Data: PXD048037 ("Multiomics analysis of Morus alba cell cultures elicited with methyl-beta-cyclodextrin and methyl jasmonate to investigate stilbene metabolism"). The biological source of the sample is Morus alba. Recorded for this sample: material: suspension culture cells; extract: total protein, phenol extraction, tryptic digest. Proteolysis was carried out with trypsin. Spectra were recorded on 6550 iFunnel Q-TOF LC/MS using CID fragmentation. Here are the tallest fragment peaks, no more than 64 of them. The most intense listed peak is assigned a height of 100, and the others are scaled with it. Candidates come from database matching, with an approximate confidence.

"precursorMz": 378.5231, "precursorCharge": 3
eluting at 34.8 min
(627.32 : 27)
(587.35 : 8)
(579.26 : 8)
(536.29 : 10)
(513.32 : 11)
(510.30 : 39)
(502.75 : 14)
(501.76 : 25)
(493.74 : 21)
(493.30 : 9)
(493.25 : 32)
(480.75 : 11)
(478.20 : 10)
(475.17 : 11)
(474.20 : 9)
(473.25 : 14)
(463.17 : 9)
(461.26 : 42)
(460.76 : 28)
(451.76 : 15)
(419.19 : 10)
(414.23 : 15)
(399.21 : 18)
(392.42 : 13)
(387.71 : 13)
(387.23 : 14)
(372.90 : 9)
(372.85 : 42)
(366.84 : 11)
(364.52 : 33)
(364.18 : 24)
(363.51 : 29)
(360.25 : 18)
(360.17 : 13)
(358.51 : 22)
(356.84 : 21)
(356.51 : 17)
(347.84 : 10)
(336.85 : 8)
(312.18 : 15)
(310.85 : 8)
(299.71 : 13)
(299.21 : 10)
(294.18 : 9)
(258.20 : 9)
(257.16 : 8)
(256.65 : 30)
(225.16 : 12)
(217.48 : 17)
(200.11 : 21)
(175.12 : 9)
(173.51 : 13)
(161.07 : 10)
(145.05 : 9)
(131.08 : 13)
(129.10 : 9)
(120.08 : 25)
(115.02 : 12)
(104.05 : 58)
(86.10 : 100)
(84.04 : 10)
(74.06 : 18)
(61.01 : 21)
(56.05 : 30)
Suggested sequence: MGK[Carbamyl]FDLSHR
Match confidence: good
Modifications: carbamylation on K3 | Elemental formula: C48H76N16O14S | Calculated mass: 1132.5448 Da | Matched intensity: 37% | Observed mass: 1132.547 Da | Residues whose order the peaks leave open: none
Ions assigned:
  86.10 imm L/I
  104.05 imm M
  372.85 precursor-NH3³⁺
  493.25 y(8)-NH3²⁺
  256.65 y(4)²⁺
  627.32 y(5)
  501.76 y(8)²⁺
  120.08 imm F
  200.11 y(3)²⁺
  399.21 y(3)
  312.18 y(2)
  473.25 y(7)²⁺
  387.71 y(6)²⁺
  360.17 b(3)
  175.12 y(1)